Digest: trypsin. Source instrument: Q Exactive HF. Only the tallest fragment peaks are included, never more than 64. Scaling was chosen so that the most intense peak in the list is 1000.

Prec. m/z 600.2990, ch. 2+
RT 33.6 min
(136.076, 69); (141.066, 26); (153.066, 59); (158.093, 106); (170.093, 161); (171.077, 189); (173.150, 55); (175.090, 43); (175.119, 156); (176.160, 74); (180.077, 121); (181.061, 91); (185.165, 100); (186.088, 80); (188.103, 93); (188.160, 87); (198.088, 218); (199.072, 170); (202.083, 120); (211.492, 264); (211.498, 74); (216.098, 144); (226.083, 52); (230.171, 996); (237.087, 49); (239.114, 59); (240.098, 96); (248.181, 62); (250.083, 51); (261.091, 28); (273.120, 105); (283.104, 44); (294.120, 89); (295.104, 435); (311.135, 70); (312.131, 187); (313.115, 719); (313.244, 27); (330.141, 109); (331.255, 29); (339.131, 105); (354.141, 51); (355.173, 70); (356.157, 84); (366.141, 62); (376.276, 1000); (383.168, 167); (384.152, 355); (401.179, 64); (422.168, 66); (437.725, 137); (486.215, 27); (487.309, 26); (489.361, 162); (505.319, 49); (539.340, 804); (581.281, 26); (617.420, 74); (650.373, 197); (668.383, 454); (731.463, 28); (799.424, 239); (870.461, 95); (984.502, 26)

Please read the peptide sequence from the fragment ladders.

A neutral mass of 1198.583 Da follows from the precursor at m/z 600.2990 with charge 2+.

y ions read from the C-terminal end; the starting point is water plus a proton (19.018):
y1 376.276: +357.258 = K(+229.16)
y2 539.340: +163.064 = Y
y3 668.383: +129.043 = E
y4 799.424: +131.041 = M
y5 870.461: +71.037 = A
y6 984.502: +114.041 = N
The whole peptide (MH+) lies 215.09 above the last y ion, matching a gap that fits N + T, or Q + S (order open)

b series, N-terminal end first, starting from the mass of a proton (1.007):
b2 216.098: +215.091 = a gap that fits N + T, or Q + S (order open)
b3 330.141: +114.043 = N
b4 401.179: +71.038 = A

Reading, N- to C-terminus: [215.091]NAMEYK(tmt) (unresolved stretches are given as masses).

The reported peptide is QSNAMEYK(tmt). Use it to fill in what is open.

215.091 Da is QS, whose residues add up to 215.091.
Calculated mass 1198.586 Da; observed 1198.583 Da.

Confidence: almost certain
Assignments: 376.276 -> y1; 539.340 -> y2; 668.383 -> y3; 799.424 -> y4; 870.461 -> y5; 984.502 -> y6; 216.098 -> b2; 330.141 -> b3; 401.179 -> b4; 650.373 -> y3-H2O; 198.088 -> b2-H2O; 199.072 -> b2-NH3; 312.131 -> b3-H2O; 313.115 -> b3-NH3; 383.168 -> b4-H2O; 384.152 -> b4-NH3; 188.103 -> a2; 158.093 -> internal NA-CO; 186.088 -> internal NA; 202.083 -> internal SN; 261.091 -> internal ME; 273.120 -> internal SNA; 136.076 -> imm(Y); 230.171 -> cleaved tag